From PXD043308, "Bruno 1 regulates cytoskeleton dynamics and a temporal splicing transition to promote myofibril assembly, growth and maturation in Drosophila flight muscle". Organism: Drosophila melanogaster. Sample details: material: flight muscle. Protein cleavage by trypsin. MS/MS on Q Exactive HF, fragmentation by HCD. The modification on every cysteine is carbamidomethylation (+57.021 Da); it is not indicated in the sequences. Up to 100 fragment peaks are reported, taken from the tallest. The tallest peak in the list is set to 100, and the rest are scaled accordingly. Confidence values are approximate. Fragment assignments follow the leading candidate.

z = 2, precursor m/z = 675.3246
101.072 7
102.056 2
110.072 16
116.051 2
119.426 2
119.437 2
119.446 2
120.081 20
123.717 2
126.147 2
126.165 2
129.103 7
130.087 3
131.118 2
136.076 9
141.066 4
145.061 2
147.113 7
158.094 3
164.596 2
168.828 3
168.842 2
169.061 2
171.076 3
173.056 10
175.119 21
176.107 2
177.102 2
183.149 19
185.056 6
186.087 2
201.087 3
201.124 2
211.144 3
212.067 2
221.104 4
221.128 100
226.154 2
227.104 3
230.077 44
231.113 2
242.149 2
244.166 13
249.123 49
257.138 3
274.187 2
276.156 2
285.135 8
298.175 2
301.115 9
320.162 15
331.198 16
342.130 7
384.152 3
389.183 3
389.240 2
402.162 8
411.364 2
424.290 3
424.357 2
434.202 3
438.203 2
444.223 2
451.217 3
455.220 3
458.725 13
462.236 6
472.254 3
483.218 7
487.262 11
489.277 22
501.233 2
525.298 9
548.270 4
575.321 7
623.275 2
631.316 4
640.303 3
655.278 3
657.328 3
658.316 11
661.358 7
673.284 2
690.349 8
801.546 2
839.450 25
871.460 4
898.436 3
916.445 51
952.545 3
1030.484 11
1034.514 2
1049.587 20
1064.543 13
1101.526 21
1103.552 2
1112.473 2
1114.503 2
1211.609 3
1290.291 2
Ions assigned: 147.11 (y1), 244.17 (y2), 331.20 (y3), 462.24 (y4), 575.32 (y5), 690.35 (y6), 916.45 (y8), 458.73 (y8^2), 1030.48 (y9), 1101.53 (y10), 249.12 (b2), 320.16 (b3), 434.20 (b4), 129.10 (y1-H2O), 130.09 (y1-NH3), 226.15 (y2-H2O), 444.22 (y4-H2O), 898.44 (y8-H2O), 231.11 (b2-H2O), 221.13 (a2), 158.09 (internal-AN-CO), 186.09 (internal-AN), 227.10 (internal-PE), 342.13 (internal-PED), 673.28 (internal-PEDLMS), 102.06 (E immonium), 120.08 (F immonium)
Best hit: TFANPEDLMSPK
Probability: 99%
PTMs: none
Formula: C59H92N14O20S
Error: +1.0 ppm
Explained intensity: 48%
Backbone bonds with an ion: 9 of 11
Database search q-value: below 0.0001
Residues whose order the peaks leave open: T1-F2, P5-E6
Probably mixed in: DGGAPISSYIIEK, 2+, precursor 675.35. Ions: 173.06 (b2), 230.08 (b3), 276.16 (y2), 301.12 (b4), 389.24 (y3), 839.45 (y7), 1049.59 (y9)